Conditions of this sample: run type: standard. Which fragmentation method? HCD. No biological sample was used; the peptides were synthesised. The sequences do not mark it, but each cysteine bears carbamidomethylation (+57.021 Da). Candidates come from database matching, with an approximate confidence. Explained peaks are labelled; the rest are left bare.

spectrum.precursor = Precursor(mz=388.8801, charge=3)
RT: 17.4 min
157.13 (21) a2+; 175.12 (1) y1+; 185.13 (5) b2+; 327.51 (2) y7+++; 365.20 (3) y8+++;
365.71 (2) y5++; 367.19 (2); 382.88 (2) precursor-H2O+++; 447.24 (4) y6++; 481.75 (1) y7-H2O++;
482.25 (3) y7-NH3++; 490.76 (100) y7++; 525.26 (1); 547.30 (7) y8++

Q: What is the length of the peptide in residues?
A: 9 residues in total.

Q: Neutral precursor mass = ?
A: 1163.618 Da. Working: subtract the proton mass 1.00728 from the m/z, then multiply by 3.

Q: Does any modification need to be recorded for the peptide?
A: The answer is no.

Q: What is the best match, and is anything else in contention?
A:
1. AISYHYVRR - confident